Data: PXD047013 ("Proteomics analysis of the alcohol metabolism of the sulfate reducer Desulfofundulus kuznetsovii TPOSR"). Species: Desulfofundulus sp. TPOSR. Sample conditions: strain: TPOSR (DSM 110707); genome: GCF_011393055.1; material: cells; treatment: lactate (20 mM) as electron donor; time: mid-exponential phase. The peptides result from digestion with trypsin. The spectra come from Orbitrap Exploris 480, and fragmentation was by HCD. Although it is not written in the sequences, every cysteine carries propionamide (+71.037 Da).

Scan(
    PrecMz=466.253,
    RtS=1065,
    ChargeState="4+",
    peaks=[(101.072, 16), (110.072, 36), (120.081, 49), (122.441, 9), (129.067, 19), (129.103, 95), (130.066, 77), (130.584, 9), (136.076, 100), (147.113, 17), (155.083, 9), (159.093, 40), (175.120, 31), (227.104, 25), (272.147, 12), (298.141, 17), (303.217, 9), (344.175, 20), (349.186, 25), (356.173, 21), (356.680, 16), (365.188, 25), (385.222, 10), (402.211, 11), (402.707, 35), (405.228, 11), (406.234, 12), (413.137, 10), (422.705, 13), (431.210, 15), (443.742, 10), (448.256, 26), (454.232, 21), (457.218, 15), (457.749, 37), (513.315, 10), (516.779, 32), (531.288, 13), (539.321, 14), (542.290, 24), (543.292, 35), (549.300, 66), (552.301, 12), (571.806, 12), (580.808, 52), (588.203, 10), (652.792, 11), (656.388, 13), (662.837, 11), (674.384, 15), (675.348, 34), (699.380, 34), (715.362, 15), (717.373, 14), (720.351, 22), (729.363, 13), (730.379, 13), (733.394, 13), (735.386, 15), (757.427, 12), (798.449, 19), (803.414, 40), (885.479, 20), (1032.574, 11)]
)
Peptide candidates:
1) IKPEAYGAFSVADKHTK [99%]
Share of listed intensity explained: 41%
Bond coverage: 10 of 16
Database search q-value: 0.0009
Observed mass: 1860.983 Da
Stretches of unproven order: I1-A5, A12-D13, H15-T16
Fragment matches: y1 147.113 | y3 385.222 | y4 513.315 | y6 699.380 | y7 798.449 | y8 885.479 | y9++ 516.779 | y10++ 552.301 | y11++ 580.808 | b5 539.321 | b13++ 675.348 | y1-H2O 129.103 | y10-H2O++ 543.292 | y11-H2O++ 571.806 | b14-H2O++ 730.379 | int. PEA 298.141 | imm H 110.072 | imm F 120.081 | imm Y 136.076